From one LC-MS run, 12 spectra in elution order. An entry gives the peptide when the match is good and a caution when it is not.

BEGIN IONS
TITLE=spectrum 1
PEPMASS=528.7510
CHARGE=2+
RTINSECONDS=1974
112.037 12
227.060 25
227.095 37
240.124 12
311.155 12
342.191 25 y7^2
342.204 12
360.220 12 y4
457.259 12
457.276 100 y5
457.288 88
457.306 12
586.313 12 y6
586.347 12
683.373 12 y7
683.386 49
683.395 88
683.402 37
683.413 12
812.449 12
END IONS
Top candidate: EDEPEPAAAK
Match confidence: 90%
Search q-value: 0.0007; Protein's organism: Chlamydomonas reinhardtii; Observed mass: 1055.487 Da

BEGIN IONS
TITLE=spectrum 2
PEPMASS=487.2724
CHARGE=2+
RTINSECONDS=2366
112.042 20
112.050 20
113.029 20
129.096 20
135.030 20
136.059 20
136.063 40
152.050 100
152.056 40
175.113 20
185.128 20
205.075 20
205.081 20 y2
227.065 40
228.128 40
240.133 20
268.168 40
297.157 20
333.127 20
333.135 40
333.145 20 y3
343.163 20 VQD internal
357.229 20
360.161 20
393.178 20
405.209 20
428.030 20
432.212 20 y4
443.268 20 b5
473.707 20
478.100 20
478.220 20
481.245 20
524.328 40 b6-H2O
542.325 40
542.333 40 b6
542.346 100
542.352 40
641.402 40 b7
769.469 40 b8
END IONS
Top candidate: GKGTVVVQDA
Match confidence: 90%
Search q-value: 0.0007; Observed mass: 972.530 Da

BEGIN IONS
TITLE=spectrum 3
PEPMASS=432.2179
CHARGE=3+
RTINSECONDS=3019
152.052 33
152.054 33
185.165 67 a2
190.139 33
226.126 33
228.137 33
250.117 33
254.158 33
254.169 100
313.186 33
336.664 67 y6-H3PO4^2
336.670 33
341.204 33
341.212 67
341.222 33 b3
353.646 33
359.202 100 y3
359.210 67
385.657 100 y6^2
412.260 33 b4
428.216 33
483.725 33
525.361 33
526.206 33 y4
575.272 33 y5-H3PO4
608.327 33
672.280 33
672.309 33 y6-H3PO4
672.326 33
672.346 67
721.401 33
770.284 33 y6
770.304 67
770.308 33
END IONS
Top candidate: LVQALPM[+15.9949]S[+79.9663]PSR
Match confidence: 99%
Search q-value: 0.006; Protein's organism: Chlamydomonas reinhardtii; Observed mass: 1293.632 Da

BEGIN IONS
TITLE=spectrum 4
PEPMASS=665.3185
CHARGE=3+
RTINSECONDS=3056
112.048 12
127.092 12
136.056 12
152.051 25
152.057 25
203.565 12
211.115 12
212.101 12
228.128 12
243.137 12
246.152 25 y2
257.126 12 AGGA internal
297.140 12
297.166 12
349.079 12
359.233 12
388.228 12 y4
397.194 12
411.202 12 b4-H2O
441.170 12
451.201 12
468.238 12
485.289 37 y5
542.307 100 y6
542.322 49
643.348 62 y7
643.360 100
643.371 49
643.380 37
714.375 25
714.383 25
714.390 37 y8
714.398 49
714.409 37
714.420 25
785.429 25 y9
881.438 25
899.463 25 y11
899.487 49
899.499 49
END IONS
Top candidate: NLSNGGLSNS[+79.9663]AGGAATGPAAAR
Match confidence: 35%
Not ruled out: NLS[+79.9663]NGGLSNSAGGAATGPAAAR [30%]; NLSNGGLS[+79.9663]NSAGGAATGPAAAR [25%]
Positional isomers that this scan does not fully resolve.
Protein's organism: Chlamydomonas reinhardtii; Observed mass: 1992.934 Da

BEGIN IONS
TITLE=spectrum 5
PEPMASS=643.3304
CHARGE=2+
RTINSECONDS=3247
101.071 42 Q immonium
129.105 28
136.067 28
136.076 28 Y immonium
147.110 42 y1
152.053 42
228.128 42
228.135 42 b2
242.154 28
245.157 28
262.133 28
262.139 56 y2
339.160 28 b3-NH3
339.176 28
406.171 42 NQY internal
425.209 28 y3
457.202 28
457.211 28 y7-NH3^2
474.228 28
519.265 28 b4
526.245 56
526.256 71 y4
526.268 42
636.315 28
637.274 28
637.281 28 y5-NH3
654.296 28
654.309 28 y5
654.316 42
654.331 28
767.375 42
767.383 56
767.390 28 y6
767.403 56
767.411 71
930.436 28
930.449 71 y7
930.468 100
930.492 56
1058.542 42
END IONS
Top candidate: LNQYLQTYDK
Match confidence: 99%
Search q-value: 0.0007; Protein's organism: Chlamydomonas reinhardtii; Observed mass: 1284.646 Da

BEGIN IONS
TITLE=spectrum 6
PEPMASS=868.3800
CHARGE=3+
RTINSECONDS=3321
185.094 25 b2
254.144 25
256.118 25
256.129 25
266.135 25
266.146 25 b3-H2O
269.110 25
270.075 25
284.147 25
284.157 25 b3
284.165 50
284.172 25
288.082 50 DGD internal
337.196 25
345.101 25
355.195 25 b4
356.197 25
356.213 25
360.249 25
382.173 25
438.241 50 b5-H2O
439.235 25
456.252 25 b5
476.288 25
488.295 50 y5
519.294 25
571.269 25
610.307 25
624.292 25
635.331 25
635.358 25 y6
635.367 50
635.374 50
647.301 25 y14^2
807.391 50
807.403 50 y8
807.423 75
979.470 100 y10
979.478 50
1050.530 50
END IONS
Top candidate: SPVATTAS[+79.9663]LDGDDDGAAGDGDFGAGKR
Match confidence: 55%
Not ruled out: SPVATT[+79.9663]ASLDGDDDGAAGDGDFGAGKR [20%]; SPVAT[+79.9663]TASLDGDDDGAAGDGDFGAGKR [10%]
Positional isomers that this scan does not fully resolve.
Protein's organism: Chlamydomonas reinhardtii; Observed mass: 2602.118 Da

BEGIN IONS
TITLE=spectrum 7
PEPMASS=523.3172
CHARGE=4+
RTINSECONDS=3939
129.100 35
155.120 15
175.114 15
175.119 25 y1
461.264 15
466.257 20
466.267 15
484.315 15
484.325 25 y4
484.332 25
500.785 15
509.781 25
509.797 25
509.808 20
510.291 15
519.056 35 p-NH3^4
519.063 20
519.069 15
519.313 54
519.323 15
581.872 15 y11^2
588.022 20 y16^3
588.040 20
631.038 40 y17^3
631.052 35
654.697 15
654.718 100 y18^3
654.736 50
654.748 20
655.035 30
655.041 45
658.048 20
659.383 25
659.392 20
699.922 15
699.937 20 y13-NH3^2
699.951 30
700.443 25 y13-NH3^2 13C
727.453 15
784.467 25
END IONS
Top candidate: KAEAQFPRPAAGLLRPIVR
Match confidence: 90%
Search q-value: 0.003; Protein's organism: Chlamydomonas reinhardtii; Observed mass: 2089.240 Da

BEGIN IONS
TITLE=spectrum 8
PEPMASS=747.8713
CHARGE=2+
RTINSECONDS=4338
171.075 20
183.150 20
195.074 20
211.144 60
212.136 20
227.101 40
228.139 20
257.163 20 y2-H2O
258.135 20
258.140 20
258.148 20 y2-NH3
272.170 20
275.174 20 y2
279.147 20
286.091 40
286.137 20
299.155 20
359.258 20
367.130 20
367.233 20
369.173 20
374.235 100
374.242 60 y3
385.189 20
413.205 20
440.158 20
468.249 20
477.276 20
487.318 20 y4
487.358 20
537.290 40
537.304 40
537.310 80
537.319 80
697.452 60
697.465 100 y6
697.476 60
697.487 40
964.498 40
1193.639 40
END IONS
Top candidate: GDSES[+79.9663]ELPLIVQK
Match confidence: 75%
Not ruled out: GDS[+79.9663]ESELPLIVQK [10%]
Positional isomers that this scan does not fully resolve.
Protein's organism: Chlamydomonas reinhardtii; Observed mass: 1493.728 Da

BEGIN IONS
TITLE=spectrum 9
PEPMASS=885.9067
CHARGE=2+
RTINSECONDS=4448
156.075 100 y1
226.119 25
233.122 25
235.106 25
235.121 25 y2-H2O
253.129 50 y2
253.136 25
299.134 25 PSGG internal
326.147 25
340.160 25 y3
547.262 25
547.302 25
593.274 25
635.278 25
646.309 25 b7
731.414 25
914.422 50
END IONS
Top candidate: YPSGGLALGS[+79.9663]YDGISPH
Match confidence: 60%
Not ruled out: YPSGGLALGSYDGIS[+79.9663]PH [15%]; YPSGGLALGSY[+79.9663]DGISPH [5%]
Positional isomers that this scan does not fully resolve.
Observed mass: 1769.799 Da

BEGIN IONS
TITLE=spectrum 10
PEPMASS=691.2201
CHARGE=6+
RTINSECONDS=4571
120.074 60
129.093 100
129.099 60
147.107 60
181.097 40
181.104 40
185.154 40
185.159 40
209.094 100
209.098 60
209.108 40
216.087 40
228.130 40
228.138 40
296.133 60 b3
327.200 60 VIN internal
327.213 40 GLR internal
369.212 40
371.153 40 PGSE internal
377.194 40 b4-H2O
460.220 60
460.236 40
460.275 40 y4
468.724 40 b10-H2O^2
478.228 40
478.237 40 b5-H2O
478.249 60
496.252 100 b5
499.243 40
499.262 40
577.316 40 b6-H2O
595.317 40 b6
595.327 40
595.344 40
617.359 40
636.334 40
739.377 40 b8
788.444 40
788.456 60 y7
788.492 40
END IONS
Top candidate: AHSVTVSGNTVVINIKPGSEKPEASGLRPTDIVSQLDVVK
Match confidence: 60%
Observed mass: 4141.277 Da

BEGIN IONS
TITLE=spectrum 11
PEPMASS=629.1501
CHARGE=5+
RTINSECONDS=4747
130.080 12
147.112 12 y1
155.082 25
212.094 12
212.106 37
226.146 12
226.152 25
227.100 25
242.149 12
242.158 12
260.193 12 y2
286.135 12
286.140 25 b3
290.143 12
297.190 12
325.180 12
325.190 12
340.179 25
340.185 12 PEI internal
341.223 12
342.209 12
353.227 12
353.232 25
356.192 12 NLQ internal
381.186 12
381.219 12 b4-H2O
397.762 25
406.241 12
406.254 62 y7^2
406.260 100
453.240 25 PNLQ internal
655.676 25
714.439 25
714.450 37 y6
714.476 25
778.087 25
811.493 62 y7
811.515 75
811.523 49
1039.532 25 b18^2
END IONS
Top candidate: EGVLQAEKDFNLKEHPEIPGVPNLQVIK
Match confidence: 60%
Observed mass: 3140.714 Da

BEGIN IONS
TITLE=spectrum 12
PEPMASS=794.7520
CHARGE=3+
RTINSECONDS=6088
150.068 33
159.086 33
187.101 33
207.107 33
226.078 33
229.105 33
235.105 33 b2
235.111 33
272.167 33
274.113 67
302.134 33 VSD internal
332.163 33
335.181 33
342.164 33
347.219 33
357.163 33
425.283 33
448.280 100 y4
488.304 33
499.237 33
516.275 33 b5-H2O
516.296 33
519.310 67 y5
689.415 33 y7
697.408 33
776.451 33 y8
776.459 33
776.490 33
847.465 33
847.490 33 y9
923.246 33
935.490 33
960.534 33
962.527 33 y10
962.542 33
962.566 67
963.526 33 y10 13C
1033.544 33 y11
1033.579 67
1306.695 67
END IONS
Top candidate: AYVSLVSDLQSWADASGLATSLK
Match confidence: 90%
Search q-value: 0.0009; Protein's organism: Chlamydomonas reinhardtii; Observed mass: 2381.234 Da

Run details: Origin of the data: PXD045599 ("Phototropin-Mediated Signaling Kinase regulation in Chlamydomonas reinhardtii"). The material is from Chlamydomonas reinhardtii. The enzyme used for digestion was trypsin. The measurements were made on TripleTOF 5600.